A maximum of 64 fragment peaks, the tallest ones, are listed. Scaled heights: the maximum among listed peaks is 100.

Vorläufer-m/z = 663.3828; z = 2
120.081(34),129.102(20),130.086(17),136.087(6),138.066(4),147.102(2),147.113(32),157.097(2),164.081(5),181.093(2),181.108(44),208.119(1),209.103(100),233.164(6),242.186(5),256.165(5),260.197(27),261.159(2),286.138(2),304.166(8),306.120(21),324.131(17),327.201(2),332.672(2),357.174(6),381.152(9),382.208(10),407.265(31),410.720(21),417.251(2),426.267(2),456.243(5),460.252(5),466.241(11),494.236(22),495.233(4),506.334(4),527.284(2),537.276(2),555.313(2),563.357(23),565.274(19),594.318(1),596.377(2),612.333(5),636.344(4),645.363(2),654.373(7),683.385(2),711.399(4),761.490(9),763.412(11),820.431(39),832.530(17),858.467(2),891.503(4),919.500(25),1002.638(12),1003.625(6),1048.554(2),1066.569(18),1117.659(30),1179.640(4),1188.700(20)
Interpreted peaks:
- 120.081: F immonium
- 129.102: y1-H2O+
- 130.086: y1-NH3+
- 147.113: y1+
- 157.097: int(VG)
- 181.108: a2+
- 209.103: b2+
- 233.164: int(FL-CO)
- 242.186: y2-H2O+
- 256.165: int(VVG)
- 260.197: y2+
- 261.159: int(FL)
- 286.138: int(DGI)
- 304.166: int(GVF)
- 306.120: b3-H2O+
- 324.131: b3+
- 327.201: int(AVVG)
- 332.672: b7++
- 357.174: int(ADGI)
- 381.152: b4+
- 382.208: b8++
- 407.265: y3+
- 410.720: b9++
- 417.251: int(GVFL)
- 460.252: b10++
- 466.241: a5+
- 494.236: b5+
- 506.334: y4+
- 537.276: a6+
- 563.357: y5+
- 565.274: b6+
- 654.373: precursor-H2O++
- 761.490: y7+
- 763.412: b8+
- 820.431: b9+
- 832.530: y8+
- 891.503: a10+
- 919.500: b10+
- 1002.638: y10+
- 1048.554: b11-H2O+
- 1066.569: b11+
- 1117.659: y11+
- 1188.700: y12+
Rank 1: HADGIAVVGVFLK
Chance of being right: 0.99
Runners-up: nothing close
Mods: none
Formula: C62H100N16O16
Calculated monoisotopic mass: 1324.7503 Da
Precursor mass error: +0.5 ppm
Cleavages seen: 12 of 12
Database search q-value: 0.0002
Neutral mass: 1324.751 Da
Residues the ladder does not order: none

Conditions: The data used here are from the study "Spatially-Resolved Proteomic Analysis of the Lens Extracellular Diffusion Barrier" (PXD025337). This sample is of Bos taurus origin. Laser capture microdissection of three cortical regions; soluble and insoluble fractions prepared; reduction, alkylation, Lys-C/trypsin digestion; LC-MS/MS on Q Exactive Plus. Sample details: material: lens cortex (laser capture microdissected). Proteins were proteolysed with trypsin. Instrument used: Q Exactive Plus. Fragmentation used: HCD.